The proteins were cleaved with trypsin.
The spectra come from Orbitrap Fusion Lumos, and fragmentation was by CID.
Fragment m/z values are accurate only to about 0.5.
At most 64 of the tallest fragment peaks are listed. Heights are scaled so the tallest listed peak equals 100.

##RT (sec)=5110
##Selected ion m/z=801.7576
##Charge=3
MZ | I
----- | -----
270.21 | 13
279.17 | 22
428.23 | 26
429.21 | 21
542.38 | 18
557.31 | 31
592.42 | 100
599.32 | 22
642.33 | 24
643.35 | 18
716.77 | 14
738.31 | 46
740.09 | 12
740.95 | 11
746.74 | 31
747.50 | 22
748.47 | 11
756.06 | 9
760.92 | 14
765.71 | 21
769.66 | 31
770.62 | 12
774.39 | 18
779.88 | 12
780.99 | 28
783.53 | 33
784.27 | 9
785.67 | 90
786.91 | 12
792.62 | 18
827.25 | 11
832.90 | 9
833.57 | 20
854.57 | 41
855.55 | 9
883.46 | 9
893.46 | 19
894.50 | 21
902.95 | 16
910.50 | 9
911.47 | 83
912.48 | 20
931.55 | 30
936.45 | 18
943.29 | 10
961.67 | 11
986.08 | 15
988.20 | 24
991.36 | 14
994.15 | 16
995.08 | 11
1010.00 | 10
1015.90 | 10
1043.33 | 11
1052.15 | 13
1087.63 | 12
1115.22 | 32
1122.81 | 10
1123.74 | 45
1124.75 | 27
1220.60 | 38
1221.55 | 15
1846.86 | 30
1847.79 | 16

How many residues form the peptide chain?
Peptide length = 20 residues.

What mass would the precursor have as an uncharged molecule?
The m/z less the proton mass (1.00728), all multiplied by 3, is 2402.251 Da.

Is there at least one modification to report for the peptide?
Yes, the peptide has a TMT 6/10/11-plex tag on the N-terminus.

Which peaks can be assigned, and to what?
428.23 -> y3+, 557.31 -> y4+, 279.17 -> y4++, 592.42 -> y10++, 746.74 -> y13++, 854.57 -> y15++, 902.95 -> y16++, 931.55 -> y17++, 988.20 -> y18++, 1052.15 -> y19++, 542.38 -> b3+, 599.32 -> b4+, 783.53 -> b6+, 911.47 -> b7+, 1220.60 -> b10+, 1846.86 -> b16+, 1115.22 -> b19++, 893.46 -> b7-H2O+, 1087.63 -> b9-H2O+, 883.46 -> a7+, 912.48 -> b7+ isotope, 1221.55 -> b10+ isotope, 1847.79 -> b16+ isotope

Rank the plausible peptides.
1. [TMT6plex]-AQLGPSQPPDLAQAQDEPRR [99%]

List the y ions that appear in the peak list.
y3, y4, y10, y13, y15, y16, y17, y18 and y19.

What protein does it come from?
Transcriptional activator protein Pur-alpha (Pura, P42669), residues 121 to 140.

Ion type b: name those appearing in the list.
b3, b4, b6, b7, b10, b16 and b19.